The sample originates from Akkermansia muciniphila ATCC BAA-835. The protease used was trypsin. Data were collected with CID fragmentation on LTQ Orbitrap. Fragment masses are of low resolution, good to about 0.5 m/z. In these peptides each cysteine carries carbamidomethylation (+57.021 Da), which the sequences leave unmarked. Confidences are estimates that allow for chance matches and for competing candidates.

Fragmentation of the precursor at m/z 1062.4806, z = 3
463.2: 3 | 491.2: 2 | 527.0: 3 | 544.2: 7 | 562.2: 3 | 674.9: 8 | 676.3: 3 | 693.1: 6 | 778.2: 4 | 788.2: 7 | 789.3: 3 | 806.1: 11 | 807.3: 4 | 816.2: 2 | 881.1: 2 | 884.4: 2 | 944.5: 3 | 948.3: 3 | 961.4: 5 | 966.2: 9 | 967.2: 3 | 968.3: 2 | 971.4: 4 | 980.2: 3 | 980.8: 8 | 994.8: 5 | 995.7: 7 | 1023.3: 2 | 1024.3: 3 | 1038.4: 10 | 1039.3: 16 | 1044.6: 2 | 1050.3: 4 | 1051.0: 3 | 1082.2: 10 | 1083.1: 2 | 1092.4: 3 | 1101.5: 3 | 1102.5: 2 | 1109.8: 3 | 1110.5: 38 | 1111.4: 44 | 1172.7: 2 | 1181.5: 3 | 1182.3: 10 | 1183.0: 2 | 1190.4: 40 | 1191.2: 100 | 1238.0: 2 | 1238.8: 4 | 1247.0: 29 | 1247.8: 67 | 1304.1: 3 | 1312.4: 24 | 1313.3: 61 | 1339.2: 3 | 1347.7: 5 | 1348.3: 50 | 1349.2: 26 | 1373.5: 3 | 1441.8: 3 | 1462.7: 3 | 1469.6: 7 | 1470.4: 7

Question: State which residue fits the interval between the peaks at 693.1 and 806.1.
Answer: gap=113.0; residue=leucine or isoleucine (L/I); residue mass=113.1

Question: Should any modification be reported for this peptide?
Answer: No.

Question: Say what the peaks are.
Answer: y6+ (676.3), y8+ +HA (884.4), y13+ (1373.5), y18++ (944.5), y19++ +T (994.8), y20++ +S (1038.4), y23++ +CGS (1190.4), y25++ +ML (1312.4), y26++ +A (1348.3), y28++ +GW (1469.6), b4+ (491.2), b5+ +A (562.2), b6+ +M (693.1), b7+ +L (806.1), b8+ +C (966.2), b9+ +G (1023.3), b28++ (1462.7), b6-H2O+ (674.9), b8-H2O+ (948.3), y21++ or a10+ (1082.2), y22++ or b10+ (1110.5), b7+ M+1 (807.3), b8+ M+1 (967.2)

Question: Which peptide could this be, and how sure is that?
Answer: SCGWAMLCGSSTQEAADFAAISHAATLESR
Confidence in the match: 0.99